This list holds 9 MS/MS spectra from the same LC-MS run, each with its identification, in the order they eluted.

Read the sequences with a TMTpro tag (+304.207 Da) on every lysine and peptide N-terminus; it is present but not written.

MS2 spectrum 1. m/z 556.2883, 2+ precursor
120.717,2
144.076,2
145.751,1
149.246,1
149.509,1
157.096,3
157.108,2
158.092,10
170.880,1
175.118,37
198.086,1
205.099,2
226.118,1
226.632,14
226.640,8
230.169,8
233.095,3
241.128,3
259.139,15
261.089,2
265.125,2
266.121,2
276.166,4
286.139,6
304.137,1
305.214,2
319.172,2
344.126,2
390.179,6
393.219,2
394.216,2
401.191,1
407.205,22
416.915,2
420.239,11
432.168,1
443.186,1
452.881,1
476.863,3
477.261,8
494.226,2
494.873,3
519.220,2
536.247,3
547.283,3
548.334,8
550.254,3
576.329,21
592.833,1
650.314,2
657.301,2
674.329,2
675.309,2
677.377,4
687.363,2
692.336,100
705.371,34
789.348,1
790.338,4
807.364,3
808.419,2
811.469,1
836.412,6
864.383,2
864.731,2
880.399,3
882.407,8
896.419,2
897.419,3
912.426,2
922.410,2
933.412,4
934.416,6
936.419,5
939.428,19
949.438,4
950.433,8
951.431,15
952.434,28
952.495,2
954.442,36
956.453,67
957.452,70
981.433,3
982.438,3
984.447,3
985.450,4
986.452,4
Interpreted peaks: {"y1 +R": 175.118, "y2 +T": 276.166, "y3 +M": 407.205, "y4 +E": 536.247, "y6 +GV": 692.336, "b1 +D": 420.239, "b2 +G": 477.261, "b3 +V": 576.329, "b4 +E": 705.371, "b5 +M": 836.412, "y1-H2O": 157.108, "y1-NH3": 158.092, "y2-NH3": 259.139, "y3-NH3": 390.179, "y4-NH3": 519.220, "y6-H2O": 674.329, "y6-NH3": 675.309, "b4-H2O": 687.363, "a3": 548.334, "a4": 677.377, "a5": 808.419, "p-H2O++": 547.283, "internal-GV": 157.096, "internal-MT-CO": 205.099, "internal-MT": 233.095, "internal-EM": 261.089, "internal-GVE": 286.139, "intact tag": 305.214}
Potential peptides:
1. DGVEMTR - confident
Monoisotopic mass: 1110.5664 Da
Error: -3.9 ppm
Share of listed intensity explained: 45%

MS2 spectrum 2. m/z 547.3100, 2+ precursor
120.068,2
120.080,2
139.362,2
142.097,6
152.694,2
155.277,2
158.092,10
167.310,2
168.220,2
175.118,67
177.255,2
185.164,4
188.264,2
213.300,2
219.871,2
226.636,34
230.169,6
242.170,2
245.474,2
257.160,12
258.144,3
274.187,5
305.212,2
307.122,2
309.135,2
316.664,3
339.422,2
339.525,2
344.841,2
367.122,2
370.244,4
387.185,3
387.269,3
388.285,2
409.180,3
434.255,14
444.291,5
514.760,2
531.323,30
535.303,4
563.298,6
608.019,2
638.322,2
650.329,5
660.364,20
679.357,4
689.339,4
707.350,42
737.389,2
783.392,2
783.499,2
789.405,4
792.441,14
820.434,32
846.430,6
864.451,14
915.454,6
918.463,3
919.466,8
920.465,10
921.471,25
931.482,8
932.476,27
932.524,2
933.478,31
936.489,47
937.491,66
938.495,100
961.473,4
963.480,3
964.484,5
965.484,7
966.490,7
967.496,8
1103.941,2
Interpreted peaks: {"y1 +R": 175.118, "y2 +V": 274.187, "y3 +L": 387.269, "y4 +G": 444.291, "y5 +S": 531.323, "y6 +E": 660.364, "b1 +E": 434.255, "b2 +E": 563.298, "b3 +S": 650.329, "b4 +G": 707.350, "b5 +L": 820.434, "y1-NH3": 158.092, "y2-NH3": 257.160, "y3-NH3": 370.244, "b4-H2O": 689.339, "a2": 535.303, "a4": 679.357, "a5": 792.441, "internal-SGL": 258.144, "internal-ESGL": 387.185, "intact tag": 305.212}
Potential peptides:
1. EESGLVR - confident
Monoisotopic mass: 1092.6100 Da
Error: -4.1 ppm
Share of listed intensity explained: 37%

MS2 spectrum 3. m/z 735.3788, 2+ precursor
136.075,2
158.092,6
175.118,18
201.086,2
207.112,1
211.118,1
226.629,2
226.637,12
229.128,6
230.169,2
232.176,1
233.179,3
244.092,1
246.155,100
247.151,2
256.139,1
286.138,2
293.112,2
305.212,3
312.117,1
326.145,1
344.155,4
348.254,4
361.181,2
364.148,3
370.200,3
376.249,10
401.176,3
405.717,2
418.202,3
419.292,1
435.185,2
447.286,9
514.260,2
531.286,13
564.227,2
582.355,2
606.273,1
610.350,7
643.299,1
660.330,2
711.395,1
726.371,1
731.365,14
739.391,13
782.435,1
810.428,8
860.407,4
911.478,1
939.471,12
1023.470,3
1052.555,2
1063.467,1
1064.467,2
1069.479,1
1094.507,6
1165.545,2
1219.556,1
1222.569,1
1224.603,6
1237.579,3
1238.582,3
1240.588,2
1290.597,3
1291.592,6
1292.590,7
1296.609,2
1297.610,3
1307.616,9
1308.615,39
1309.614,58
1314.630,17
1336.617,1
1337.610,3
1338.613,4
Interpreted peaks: {"y1 +R": 175.118, "y2 +A": 246.155, "y3 +D": 361.181, "y4 +G": 418.202, "y5 +L": 531.286, "y6 +E": 660.330, "y7 +A": 731.365, "y8 +E": 860.407, "y9 +Y": 1023.470, "y10 +A": 1094.507, "b1 +A": 376.249, "b2 +A": 447.286, "b3 +Y": 610.350, "b4 +E": 739.391, "b5 +A": 810.428, "b6 +E": 939.471, "b7 +L": 1052.555, "b9 +GD": 1224.603, "y1-NH3": 158.092, "y2-NH3": 229.128, "y3-NH3": 344.155, "y4-NH3": 401.176, "y5-NH3": 514.260, "y6-NH3": 643.299, "a1": 348.254, "a2": 419.292, "a3": 582.355, "a4": 711.395, "a5": 782.435, "a6": 911.478, "p-H2O++": 726.371, "internal-EA": 201.086, "internal-GDA": 244.092, "internal-LGD": 286.138, "internal-YE": 293.112, "internal-AYE": 364.148, "internal-AYEA": 435.185, "immonium Y": 136.075, "intact tag": 305.212}
Potential peptides:
1. AAYEAELGDAR - confident
Monoisotopic mass: 1468.7483 Da
Error: -3.5 ppm
Share of listed intensity explained: 58%

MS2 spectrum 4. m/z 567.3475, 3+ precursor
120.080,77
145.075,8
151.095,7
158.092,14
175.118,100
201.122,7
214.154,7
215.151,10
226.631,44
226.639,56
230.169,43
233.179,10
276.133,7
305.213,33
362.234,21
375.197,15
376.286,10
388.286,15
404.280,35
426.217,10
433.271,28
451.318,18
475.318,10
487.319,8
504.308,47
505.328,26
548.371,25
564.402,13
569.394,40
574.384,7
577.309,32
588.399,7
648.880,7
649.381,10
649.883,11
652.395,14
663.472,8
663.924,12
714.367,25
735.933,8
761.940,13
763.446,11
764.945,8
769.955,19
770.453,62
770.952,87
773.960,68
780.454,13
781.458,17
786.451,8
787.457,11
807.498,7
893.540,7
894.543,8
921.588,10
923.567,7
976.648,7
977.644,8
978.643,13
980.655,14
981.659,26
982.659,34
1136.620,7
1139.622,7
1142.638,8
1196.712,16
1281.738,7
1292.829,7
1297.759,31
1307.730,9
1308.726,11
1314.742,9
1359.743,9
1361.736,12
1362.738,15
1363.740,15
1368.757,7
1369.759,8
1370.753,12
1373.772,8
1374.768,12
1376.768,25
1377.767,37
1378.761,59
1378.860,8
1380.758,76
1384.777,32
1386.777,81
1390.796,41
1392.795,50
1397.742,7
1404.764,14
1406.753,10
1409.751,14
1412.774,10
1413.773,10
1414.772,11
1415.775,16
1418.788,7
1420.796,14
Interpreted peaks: {"y1 +R": 175.118, "y3 +AE": 375.197, "y4 +K": 807.498, "y8++": 648.880, "b1 +V": 404.280, "b2 +T": 505.328, "b3 +F": 652.395, "b4 +Q": 780.454, "b5 +L": 893.540, "y1-NH3": 158.092, "b2-H2O": 487.319, "b7-H2O": 1378.860, "a1": 376.286, "immonium F": 120.080, "intact tag": 305.213, "y8++ isotope": 649.381, "y8++ 2nd isotope": 649.883, "b5 isotope": 894.543}
Potential peptides:
1. VTFQLKAER - confident
Monoisotopic mass: 1699.0278 Da
Error: -4.2 ppm
Share of listed intensity explained: 19%

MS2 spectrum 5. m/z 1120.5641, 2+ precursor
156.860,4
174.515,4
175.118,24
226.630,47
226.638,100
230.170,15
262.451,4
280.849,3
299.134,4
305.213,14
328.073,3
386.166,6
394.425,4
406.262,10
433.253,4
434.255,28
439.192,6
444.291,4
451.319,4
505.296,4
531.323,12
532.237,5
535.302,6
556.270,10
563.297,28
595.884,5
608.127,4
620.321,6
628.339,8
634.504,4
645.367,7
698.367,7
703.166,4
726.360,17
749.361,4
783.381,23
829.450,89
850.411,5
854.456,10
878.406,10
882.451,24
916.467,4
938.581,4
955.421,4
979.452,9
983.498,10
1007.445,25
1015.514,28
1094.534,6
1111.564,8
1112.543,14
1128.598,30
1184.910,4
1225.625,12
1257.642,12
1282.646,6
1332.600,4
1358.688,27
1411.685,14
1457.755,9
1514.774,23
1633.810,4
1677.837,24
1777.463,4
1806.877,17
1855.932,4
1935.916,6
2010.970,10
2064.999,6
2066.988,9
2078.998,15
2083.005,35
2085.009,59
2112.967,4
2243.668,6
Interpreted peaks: {"y1 +R": 175.118, "y4 +AVV": 444.291, "y5 +S": 531.323, "y6 +N": 645.367, "y8 +PS": 829.450, "y10 +GE": 1015.514, "y11 +L": 1128.598, "y12 +E": 1257.642, "y13 +T": 1358.688, "y14 +V": 1457.755, "y15 +G": 1514.774, "y16 +Y": 1677.837, "y17 +E": 1806.877, "b1 +E": 434.255, "b2 +E": 563.297, "b3 +Y": 726.360, "b4 +G": 783.381, "b5 +V": 882.451, "b6 +T": 983.498, "b7 +E": 1112.543, "b8 +L": 1225.625, "b9 +G": 1282.646, "b10 +E": 1411.685, "y6-NH3": 628.339, "y12-H2O++": 620.321, "b7-H2O": 1094.534, "a1": 406.262, "a2": 535.302, "a3": 698.367, "a5": 854.456, "p-H2O++": 1111.564, "internal-PSN": 299.134, "internal-PSNS": 386.166, "internal-PSNSAV": 556.270, "intact tag": 305.213}
Potential peptides:
1. EEYGVTELGEPSNSAVVR - confident
Monoisotopic mass: 2239.1293 Da
Error: -7.0 ppm
Share of listed intensity explained: 56%

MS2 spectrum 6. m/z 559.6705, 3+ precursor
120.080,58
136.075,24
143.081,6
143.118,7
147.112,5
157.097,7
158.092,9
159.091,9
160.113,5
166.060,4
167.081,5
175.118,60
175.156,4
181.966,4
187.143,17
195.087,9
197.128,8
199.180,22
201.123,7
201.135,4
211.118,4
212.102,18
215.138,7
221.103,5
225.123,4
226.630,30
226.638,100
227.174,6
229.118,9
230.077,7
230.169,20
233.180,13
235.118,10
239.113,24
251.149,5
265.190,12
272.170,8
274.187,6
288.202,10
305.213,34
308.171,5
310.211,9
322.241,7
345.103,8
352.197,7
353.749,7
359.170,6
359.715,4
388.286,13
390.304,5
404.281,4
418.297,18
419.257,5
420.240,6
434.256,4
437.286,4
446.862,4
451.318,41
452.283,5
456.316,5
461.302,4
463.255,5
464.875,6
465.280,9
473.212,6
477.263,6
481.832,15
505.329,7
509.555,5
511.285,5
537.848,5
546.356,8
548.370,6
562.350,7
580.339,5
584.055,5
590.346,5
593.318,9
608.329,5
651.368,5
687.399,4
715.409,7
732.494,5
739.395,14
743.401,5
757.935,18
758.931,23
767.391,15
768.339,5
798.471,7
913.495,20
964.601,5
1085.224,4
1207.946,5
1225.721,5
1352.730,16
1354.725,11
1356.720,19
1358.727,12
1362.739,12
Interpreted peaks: {"y1 +R": 175.118, "y2 +V": 274.187, "y3++ +K": 353.749, "y8": 1225.721, "b1 +F": 452.283, "b3 +AG": 580.339, "b4 +Y": 743.401, "y1-NH3": 158.092, "a4": 715.409, "immonium F": 120.080, "immonium Y": 136.075, "intact tag": 305.213}
Potential peptides:
1. FAGYIDKVR - confident
Monoisotopic mass: 1675.9907 Da
Error: -0.6 ppm
Share of listed intensity explained: 20%

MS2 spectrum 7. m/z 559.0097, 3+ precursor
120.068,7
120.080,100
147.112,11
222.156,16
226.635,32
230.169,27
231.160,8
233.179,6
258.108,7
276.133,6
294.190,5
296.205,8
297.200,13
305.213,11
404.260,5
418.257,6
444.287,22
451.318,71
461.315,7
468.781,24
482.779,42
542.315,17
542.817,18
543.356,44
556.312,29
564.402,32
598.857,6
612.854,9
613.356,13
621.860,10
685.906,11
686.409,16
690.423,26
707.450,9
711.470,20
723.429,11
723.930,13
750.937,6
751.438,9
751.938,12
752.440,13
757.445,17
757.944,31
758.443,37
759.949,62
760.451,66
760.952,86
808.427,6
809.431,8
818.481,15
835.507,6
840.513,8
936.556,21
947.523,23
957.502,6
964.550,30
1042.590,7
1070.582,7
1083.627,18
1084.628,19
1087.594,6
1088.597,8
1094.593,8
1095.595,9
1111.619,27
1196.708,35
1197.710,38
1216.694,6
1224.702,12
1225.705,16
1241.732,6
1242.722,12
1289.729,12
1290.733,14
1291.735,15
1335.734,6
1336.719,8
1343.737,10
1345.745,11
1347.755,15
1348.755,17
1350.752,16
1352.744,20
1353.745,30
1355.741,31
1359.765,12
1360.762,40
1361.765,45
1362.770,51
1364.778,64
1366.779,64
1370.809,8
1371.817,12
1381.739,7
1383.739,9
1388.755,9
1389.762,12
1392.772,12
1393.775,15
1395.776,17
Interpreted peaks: {"y1 +K": 451.318, "y2 +I": 564.402, "y3 +F": 711.470, "y4 +E": 840.513, "b1 +R": 461.315, "b1++": 231.160, "b3 +VF": 707.450, "b4 +Q": 835.507, "b4++": 418.257, "b5 +E": 964.550, "b5++": 482.779, "b6 +F": 1111.619, "b6++": 556.312, "b7 +I": 1224.702, "b7++": 612.854, "y7-H2O++": 598.857, "b2-NH3": 543.356, "b3-NH3": 690.423, "b4-NH3": 818.481, "b5-NH3": 947.523, "b6-NH3": 1094.593, "a5": 936.556, "a6": 1083.627, "a7": 1196.708, "immonium F": 120.080, "intact tag": 305.213, "a6 isotope": 1084.628, "b6-NH3 isotope": 1095.595, "a7 isotope": 1197.710, "b7 isotope": 1225.705}
Potential peptides:
1. RVFQEFIK - confident
Monoisotopic mass: 1674.0114 Da
Error: -2.5 ppm
Share of listed intensity explained: 35%

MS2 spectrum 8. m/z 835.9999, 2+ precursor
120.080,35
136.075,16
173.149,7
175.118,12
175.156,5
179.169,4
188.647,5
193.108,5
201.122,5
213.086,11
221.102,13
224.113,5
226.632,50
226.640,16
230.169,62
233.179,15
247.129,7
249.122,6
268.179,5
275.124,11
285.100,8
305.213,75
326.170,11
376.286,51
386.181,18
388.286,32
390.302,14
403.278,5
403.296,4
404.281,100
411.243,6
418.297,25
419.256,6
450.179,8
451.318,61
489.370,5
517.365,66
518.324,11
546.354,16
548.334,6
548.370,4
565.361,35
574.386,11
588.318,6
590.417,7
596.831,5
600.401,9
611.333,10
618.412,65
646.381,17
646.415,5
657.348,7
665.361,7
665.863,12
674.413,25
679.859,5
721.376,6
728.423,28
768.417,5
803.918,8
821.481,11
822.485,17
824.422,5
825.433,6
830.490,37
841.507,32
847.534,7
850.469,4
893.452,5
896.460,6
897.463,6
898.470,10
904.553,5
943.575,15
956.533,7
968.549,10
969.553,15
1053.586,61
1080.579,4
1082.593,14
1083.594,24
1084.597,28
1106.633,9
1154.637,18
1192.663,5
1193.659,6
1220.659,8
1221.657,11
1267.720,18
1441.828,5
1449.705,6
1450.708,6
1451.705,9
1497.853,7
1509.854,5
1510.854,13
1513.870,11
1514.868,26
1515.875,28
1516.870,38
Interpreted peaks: {"y1 +K": 451.318, "y2 +N": 565.361, "y3 +Y": 728.423, "y4 +L": 841.507, "y5 +D": 956.533, "y6 +P": 1053.586, "y7 +T": 1154.637, "y8 +L": 1267.720, "b1 +V": 404.281, "b2 +L": 517.365, "b3 +T": 618.412, "b5 +PD": 830.490, "b6 +L": 943.575, "b7 +Y": 1106.633, "y2-NH3": 548.334, "b3-H2O": 600.401, "a1": 376.286, "a2": 489.370, "a3": 590.417, "internal-PDL": 326.170, "immonium Y": 136.075, "intact tag": 305.213}
Potential peptides:
1. VLTPDLYNK - confident
Monoisotopic mass: 1669.9900 Da
Error: -2.8 ppm
Share of listed intensity explained: 44%

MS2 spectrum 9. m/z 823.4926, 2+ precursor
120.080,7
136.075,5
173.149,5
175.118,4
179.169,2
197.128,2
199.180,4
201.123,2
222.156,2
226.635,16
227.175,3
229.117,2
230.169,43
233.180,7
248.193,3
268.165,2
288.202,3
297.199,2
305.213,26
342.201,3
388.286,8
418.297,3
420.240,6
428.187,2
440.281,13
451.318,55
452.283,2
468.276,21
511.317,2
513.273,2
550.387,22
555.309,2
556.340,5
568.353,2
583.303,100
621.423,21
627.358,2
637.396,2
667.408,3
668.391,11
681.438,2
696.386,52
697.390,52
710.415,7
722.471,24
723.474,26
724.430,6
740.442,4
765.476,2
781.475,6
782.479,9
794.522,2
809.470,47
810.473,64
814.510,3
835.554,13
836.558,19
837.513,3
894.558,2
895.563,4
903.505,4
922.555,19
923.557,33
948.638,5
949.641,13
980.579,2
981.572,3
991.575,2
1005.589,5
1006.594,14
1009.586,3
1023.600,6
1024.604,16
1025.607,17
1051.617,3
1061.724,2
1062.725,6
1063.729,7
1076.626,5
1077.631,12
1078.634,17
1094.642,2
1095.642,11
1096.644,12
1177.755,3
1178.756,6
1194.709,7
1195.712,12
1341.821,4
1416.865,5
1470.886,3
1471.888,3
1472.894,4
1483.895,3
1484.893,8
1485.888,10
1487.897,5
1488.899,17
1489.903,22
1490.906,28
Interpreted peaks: {"y1 +K": 451.318, "y2 +W": 637.396, "y3 +S": 724.430, "y4 +I": 837.513, "b1 +D": 420.240, "b2 +Y": 583.303, "b3 +I": 696.386, "b4 +I": 809.470, "b5 +I": 922.555, "b6 +S": 1009.586, "b6-H2O": 991.575, "a2": 555.309, "a3": 668.391, "a4": 781.475, "a5": 894.558, "immonium Y": 136.075, "intact tag": 305.213}
Potential peptides:
1. DYIIISWK - confident
Monoisotopic mass: 1644.9736 Da
Error: -1.8 ppm
Share of listed intensity explained: 31%
Probably mixed in: YDILLTAVK (2+), giving y2 550.387, y3 621.423, y4 722.471, y5 835.554, y6 948.638, b6 1023.600, y7 1061.724, b7 1094.642

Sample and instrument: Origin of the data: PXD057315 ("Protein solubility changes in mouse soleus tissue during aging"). Sample from Mus musculus. Tissue fractions run on short gels, in-gel trypsin digestion, 18-plex TMT labelling, basic pH reverse phase fractionation, nano C18 LC-MS/MS (90 min gradient) on Orbitrap Exploris 480, data-dependent HCD. Sample details: run type: fraction series; material: soleus muscle; fraction: 30. Cleavage enzyme: trypsin. How were the spectra acquired? On Orbitrap Exploris 480, using HCD.